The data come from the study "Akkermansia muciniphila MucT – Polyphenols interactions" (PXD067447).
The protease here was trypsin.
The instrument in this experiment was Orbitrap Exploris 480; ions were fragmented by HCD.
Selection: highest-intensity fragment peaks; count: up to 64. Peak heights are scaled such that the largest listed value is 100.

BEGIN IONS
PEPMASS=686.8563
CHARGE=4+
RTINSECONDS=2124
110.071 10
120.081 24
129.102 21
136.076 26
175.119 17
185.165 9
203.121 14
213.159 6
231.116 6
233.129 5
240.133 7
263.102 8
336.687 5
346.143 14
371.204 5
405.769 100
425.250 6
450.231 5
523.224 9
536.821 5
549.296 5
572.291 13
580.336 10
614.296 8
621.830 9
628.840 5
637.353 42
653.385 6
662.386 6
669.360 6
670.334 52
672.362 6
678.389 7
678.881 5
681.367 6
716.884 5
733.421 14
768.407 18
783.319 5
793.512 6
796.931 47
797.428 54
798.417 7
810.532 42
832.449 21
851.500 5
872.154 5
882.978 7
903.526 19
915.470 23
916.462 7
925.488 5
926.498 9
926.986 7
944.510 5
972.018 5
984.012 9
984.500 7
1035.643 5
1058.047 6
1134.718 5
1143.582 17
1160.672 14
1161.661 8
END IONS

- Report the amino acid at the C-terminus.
  That is arginine (R).

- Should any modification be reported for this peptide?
  No, none.

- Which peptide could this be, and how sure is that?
  QKNPYFDSTAGYVNSFDPGILVRR - highly likely

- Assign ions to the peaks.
  405.769 is y7²⁺ | 797.428 is y14²⁺ iso1 | 796.931 is y14²⁺ | 810.532 is y7 | 637.353 is y11²⁺ | 136.076 is immonium Y | 120.081 is b2-H2O²⁺ | 915.470 is p³⁺ | 832.449 is y15²⁺ | 175.119 is y1 | 580.336 is y10²⁺ | 926.498 is y17²⁺ | 984.012 is y18²⁺ | 185.165 is internal-LV-CO | 614.296 is b5-NH3 | 263.102 is internal-FD | 240.133 is b2-NH3 | 882.978 is y16²⁺ | 213.159 is internal-LV | 793.512 is y7-NH3 | 371.204 is b3 | 628.840 is y11-NH3²⁺ | 536.821 is y9²⁺